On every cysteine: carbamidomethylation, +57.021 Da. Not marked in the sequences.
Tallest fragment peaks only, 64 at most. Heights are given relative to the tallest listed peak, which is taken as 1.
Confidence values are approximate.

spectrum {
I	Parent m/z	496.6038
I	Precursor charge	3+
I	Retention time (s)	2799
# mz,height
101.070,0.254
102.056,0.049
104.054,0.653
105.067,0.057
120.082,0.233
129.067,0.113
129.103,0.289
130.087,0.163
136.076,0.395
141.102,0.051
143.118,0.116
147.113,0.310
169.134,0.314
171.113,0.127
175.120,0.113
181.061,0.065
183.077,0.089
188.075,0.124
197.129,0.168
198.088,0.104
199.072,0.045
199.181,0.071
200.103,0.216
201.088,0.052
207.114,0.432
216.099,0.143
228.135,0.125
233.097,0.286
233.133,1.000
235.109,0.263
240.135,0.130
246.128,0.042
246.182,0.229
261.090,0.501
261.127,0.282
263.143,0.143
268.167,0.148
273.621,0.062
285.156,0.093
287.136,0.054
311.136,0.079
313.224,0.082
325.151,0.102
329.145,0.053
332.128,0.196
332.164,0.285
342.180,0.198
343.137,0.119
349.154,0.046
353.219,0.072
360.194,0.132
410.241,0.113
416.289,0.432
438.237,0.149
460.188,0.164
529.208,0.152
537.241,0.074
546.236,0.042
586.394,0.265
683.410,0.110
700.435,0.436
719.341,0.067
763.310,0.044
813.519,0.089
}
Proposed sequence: MEAQSQINGIGLVK
Confidence in the match: 99%
Modifications: none; Monoisotopic mass: 1486.7814 Da; Bonds covered: 9 of 13; From protein: ATP-dependent 6-phosphofructokinase (pfkA, A0AA87TGX3); Position in protein: 240-253; Order not shown by the fragments: M1-E2, S5-Q6, G9-I10, G11-L12
Labelled peaks:
101.070 → imm(Q)
102.056 → imm(E)
104.054 → imm(M)
129.103 → y1-H2O
130.087 → y1-NH3
147.113 → y1
228.135 → internal GIG
233.097 → a2
246.182 → y2
261.090 → b2
285.156 → internal ING
287.136 → internal AQS
311.136 → internal EAQ-H2O
329.145 → internal EAQ
332.128 → b3
342.180 → internal NGIG
416.289 → y4
460.188 → b4
529.208 → b5-H2O
586.394 → y6
683.410 → y7-NH3
700.435 → y7
813.519 → y8

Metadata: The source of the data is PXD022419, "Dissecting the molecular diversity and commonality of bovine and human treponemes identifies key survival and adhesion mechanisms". Sample conditions: organism: Treponema sp. T19; material: cell pellet. enzyme=trypsin. MS used: Q Exactive.